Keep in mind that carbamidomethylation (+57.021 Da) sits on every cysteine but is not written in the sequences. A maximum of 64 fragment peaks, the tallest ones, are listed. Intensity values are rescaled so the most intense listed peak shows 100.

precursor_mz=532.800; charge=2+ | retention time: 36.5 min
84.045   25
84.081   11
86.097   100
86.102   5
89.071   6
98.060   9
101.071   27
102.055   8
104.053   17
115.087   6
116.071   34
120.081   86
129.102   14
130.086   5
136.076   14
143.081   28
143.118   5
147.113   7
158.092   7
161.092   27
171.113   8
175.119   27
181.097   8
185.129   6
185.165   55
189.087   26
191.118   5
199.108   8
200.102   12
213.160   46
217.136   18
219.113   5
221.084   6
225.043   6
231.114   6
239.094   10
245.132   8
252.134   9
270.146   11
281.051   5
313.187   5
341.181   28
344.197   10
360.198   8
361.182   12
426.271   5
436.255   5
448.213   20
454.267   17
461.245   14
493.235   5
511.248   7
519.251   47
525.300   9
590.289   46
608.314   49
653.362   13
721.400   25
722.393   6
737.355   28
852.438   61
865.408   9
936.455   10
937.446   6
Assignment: LVMLFTGQR (prob. 0.99)
Calculated monoisotopic mass: 1063.5848 Da
Share of listed intensity explained: 50%
Protein: Lysine--tRNA ligase (lysS, E6MJB6)
Protein positions: 467-475
Protein's organism: Pseudoramibacter alactolyticus
Interpreted peaks: 84.045 [imm Q-NH3], 86.097 [imm L/I], 101.071 [imm Q], 104.053 [imm M], 120.081 [imm F], 158.092 [y1-NH3], 175.119 [y1], 185.165 [a2], 213.160 [b2], 217.136 [int(ML-CO)], 231.114 [int(VM)], 245.132 [int(ML)], 344.197 [b3], 360.198 [y3], 461.245 [y4], 608.314 [y5], 721.400 [y6], 852.438 [y7]

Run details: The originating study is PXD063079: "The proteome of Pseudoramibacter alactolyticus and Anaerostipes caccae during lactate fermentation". Organisms in this study: Anaerostipes caccae and Pseudoramibacter alactolyticus. Experimental condition: material: cells; time: mid-exponential phase. The protease here was trypsin. The instrument in this experiment was Q Exactive; ions were fragmented by HCD.